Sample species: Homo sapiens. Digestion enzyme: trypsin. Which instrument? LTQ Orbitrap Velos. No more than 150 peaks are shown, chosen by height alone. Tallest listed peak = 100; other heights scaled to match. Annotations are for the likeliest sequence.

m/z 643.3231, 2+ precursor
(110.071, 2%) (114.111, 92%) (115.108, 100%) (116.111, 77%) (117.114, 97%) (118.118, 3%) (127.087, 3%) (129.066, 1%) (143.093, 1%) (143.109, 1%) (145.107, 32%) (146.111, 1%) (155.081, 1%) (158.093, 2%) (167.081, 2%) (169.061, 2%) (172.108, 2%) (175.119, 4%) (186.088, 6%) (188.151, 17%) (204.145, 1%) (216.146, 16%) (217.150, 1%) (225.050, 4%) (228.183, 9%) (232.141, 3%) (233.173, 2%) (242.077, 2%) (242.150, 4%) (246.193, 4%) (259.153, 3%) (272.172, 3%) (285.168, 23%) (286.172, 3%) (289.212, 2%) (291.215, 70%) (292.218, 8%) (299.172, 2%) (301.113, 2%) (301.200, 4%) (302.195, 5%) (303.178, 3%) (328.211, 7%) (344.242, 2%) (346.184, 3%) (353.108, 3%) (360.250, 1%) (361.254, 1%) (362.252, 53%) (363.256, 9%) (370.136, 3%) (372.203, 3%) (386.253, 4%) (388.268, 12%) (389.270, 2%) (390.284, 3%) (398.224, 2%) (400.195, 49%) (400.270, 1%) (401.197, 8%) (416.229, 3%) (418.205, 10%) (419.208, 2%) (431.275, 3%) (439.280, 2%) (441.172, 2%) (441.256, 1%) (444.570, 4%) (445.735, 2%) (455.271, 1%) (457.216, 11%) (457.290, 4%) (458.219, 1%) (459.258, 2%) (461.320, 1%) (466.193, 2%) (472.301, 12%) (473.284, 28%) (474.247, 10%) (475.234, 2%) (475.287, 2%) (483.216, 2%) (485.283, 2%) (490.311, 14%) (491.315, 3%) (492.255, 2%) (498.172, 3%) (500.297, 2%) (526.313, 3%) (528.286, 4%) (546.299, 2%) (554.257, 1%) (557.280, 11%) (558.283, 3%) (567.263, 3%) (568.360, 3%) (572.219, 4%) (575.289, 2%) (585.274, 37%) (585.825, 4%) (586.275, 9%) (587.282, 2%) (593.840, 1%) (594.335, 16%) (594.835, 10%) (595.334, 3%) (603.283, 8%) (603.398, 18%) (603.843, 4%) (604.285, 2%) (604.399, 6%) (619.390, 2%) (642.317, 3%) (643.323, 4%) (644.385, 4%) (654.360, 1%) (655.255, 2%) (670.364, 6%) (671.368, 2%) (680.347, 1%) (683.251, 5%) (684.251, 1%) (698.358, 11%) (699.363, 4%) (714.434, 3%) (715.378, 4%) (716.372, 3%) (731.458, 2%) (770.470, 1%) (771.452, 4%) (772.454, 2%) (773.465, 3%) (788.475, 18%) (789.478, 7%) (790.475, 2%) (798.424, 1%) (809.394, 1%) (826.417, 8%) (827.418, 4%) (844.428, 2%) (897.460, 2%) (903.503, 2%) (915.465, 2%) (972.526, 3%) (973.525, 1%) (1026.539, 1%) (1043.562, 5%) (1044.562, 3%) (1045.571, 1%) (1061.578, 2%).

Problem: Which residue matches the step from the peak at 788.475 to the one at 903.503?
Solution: Delta = 115.028; match: aspartate (D) (residue mass 115.027).

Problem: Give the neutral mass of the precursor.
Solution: 1284.632 Da, the result of (m/z minus 1.00728) times 2.

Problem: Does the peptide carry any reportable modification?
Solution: Yes, modified as follows: an iTRAQ 4-plex tag on the N-terminus, phosphorylation on S2 and an iTRAQ 4-plex tag on K9.

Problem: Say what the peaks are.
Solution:
tag reporter 114.111
tag reporter 115.108
tag reporter 116.111
tag reporter 117.114
tag reporter+i 118.118
internal-GQ-CO 158.093
internal-GQ 186.088
a1 188.151
b1 216.146
b1+i 217.150
internal-QL 242.150
b2-H3PO4 285.168
b2-H3PO4+i 286.172
y1 291.215
y1+i 292.218
internal-GQL 299.172
internal-DGQ 301.113
y2-H2O 344.242
y2 362.252
y2+i 363.256
b3-H3PO4 400.195
b3-H3PO4+i 401.197
b4-H3PO4 457.216
b4-H3PO4+i 458.219
y3-H2O 472.301
y3-NH3 473.284
y3 490.311
y3+i 491.315
b3 498.172
b5-H3PO4 585.274
b5-H3PO4+i 586.275
b5-H3PO4+2i 587.282
parent-H3PO4(2+) 594.335
parent-H3PO4(2+)+i 594.835
parent-H3PO4(2+)+2i 595.334
y4 603.398
y4+i 604.399
parent(2+) 643.323
a5 655.255
b5 683.251
b5+i 684.251
b6-H3PO4 698.358
b6-H3PO4+i 699.363
y5-NH3 714.434
y5 731.458
y6-NH3 771.452
y6-NH3+i 772.454
y6 788.475
y6+i 789.478
y6+2i 790.475
b7-H3PO4 826.417
b7-H3PO4+i 827.418
b8-H3PO4 897.460
y7 903.503
y8-H3PO4 972.526
y8-H3PO4+i 973.525

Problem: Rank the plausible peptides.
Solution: {"(itraq4)-AS(ph)DGQLQAK(itraq4)": "99%"}

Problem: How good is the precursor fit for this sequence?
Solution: With a calculated m/z of 643.3232, the error comes to -0.2 ppm.

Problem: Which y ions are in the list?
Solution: y1, y2, y3, y4, y5, y6 and y7.

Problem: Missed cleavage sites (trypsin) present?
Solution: No missed cleavages.